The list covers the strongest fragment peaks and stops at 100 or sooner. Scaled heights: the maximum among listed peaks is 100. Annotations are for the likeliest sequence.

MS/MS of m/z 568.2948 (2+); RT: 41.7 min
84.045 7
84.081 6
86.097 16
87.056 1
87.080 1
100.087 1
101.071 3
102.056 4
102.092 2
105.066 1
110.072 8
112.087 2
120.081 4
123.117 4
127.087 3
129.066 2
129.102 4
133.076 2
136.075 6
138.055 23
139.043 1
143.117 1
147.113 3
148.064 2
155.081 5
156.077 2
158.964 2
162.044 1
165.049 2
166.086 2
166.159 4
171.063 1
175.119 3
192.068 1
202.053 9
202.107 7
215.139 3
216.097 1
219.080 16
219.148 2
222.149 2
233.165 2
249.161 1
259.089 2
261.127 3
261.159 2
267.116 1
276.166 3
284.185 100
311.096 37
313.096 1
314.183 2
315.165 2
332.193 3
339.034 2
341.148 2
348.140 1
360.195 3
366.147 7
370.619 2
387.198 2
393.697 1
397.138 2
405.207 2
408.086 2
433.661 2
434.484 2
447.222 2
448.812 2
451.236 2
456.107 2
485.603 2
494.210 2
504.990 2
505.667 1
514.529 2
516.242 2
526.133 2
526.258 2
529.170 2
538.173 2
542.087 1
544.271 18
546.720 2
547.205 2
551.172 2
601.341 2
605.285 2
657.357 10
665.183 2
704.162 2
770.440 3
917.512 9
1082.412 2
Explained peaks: 147.113 = y(1) +K | 332.193 = y(3) +QG | 447.222 = y(4) +D | 544.271 = y(5) +P | 657.357 = y(6) +L | 770.440 = y(7) +I | 917.512 = y(8) +F | 219.080 = b(2) +AM(ox) | 366.147 = b(3) +F | 129.102 = y(1)-H2O | 314.183 = y(3)-H2O | 315.165 = y(3)-NH3 | 526.258 = y(5)-H2O | 155.081 = b(2)-CH4SO | 348.140 = b(3)-H2O | 341.148 = PDQ internal | 84.045 = Imm-Q-NH3 | 84.081 = Imm-K-NH3 | 86.097 = Imm-L/I | 101.071 = Imm-Q | 120.081 = Imm-F
Likeliest peptide: AM(ox)FILPDQGK
Estimated probability: 99%
Also possible: none found
Modifications: oxidation on M2 | Elemental formula: C51H82N12O15S | Error: +0.6 ppm | Bond coverage: 7 of 9 | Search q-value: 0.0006 | Observed mass: 1134.575 Da | Residues whose order the peaks leave open: A1-M2, Q8-G9

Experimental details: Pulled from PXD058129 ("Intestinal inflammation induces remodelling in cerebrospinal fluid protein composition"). The sample under study is from Mus musculus. Mice with colitis induced by dextran sodium sulfate were compared with control mice to test how peripheral intestinal inflammation changes cerebrospinal fluid protein composition. Label-free proteomics was run on single-animal CSF samples. Conditions of this sample: material: cerebrospinal fluid; extract: ENRICH-iST bead enrichment. Digested with trypsin. Acquired on Q Exactive.